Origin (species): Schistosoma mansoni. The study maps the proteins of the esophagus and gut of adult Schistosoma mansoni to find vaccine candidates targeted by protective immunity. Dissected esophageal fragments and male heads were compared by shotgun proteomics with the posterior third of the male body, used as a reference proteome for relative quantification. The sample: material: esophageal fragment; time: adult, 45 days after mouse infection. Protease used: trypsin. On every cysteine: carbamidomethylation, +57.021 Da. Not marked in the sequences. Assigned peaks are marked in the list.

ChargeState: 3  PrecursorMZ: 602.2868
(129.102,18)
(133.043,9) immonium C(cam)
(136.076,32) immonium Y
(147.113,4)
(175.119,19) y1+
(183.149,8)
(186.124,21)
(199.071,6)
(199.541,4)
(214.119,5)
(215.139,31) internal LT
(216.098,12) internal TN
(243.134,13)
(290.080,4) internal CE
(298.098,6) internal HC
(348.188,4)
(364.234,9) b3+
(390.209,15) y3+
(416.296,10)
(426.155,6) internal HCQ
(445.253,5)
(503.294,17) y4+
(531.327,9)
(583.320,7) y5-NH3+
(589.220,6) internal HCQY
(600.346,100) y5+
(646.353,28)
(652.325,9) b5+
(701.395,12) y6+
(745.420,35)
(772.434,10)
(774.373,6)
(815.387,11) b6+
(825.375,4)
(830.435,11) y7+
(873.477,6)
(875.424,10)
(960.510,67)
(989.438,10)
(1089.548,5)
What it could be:
1) IIHCQYCETPLTNR	99%
Molecular formula: C76H121N23O24S2
Error: -0.6 ppm
Backbone bonds with an ion: 9 of 13
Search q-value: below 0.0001
Protein: Protein yippee-like (c18726_g1_i1, A0A146MHE5)
Location: 14-27
Observed mass: 1803.839 Da
Residues whose order the peaks leave open: I1-H3, C4-Q5, T12-N13